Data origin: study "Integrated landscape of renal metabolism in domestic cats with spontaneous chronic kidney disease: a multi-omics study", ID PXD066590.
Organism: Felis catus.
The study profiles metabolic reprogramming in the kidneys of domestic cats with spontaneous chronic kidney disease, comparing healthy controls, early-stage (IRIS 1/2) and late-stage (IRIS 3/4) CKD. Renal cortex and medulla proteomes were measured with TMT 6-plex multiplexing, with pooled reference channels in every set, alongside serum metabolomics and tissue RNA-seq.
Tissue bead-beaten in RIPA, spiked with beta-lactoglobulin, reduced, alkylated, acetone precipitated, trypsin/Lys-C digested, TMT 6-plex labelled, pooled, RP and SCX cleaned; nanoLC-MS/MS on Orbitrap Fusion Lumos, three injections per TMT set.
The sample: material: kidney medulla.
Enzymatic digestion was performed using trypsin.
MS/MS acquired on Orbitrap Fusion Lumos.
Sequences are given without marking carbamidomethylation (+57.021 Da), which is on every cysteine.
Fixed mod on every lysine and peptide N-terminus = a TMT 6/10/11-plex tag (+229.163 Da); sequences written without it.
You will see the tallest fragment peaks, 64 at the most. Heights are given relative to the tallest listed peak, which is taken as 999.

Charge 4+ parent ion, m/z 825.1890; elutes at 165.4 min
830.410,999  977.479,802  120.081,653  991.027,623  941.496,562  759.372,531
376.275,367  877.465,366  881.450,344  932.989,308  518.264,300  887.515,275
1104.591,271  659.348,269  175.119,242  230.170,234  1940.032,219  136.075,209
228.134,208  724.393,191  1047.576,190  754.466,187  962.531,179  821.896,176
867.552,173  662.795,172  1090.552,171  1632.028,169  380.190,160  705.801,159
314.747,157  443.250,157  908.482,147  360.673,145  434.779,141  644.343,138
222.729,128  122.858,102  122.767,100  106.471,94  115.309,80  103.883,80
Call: GDLEN[+0.9840]AFLNLVQCIQNKPLYFADR
Assignment confidence: 0.90
Not ruled out: none close
Modified residues: deamidation on N5
Elemental formula: C143[13C]8H235N35[15N]2O43S
Precursor mass error: -0.0 ppm
Intensity explained: 61%
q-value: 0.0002
Protein match: Annexin (ANXA2, A0ABI8A2I2)
Organism: Felis catus
Peak assignments: 830.410 -> b6 | 977.479 -> b7 | 120.081 -> immonium F | 991.027 -> y14 2+ | 941.496 -> y13 2+ | 759.372 -> b5 | 877.465 -> y12 2+ | 881.450 -> y7 | 932.989 -> y13-NH3 2+ | 1104.591 -> y16 2+ | 175.119 -> y1 | 230.170 -> intact tag | 136.075 -> immonium Y | 228.134 -> internal LN | 1047.576 -> y15 2+ | 1090.552 -> b8 | 644.343 -> b4